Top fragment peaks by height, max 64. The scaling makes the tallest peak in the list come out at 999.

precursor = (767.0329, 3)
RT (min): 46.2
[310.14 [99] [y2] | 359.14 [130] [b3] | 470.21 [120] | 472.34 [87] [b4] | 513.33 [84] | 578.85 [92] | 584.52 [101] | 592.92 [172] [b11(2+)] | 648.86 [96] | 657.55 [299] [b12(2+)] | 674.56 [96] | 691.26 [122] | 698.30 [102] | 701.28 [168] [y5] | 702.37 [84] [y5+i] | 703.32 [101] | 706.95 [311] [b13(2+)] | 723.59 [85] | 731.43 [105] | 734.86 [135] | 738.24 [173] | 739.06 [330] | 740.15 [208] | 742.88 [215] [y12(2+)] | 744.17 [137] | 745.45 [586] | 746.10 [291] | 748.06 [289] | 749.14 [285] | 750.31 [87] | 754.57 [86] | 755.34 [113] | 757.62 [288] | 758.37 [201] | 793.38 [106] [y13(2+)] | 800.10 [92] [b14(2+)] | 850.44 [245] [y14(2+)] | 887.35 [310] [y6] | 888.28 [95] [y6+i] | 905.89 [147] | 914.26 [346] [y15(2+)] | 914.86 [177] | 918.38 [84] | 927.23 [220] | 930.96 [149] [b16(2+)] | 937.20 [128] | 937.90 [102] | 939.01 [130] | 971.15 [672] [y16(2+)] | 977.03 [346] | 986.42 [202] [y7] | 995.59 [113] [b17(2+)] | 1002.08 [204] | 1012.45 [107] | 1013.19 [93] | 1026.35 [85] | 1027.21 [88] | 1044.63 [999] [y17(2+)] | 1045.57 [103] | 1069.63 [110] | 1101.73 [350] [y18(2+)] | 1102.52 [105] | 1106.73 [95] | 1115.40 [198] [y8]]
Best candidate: PNFLQNTARAAEVWM[+15.9949]DEYK, 0.99
Calculated monoisotopic mass: 2298.0739 Da; Mass error: +1.3 ppm; Bond coverage: 13 of 18; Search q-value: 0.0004; Residues the ladder does not order: A8-A11, M15-D16, Y18-K19

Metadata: MS/MS on Orbitrap Fusion ETD, fragmentation by CID. Low-resolution MS/MS; allow 0.5 m/z on fragment masses. These are synthetic peptides, not a digest.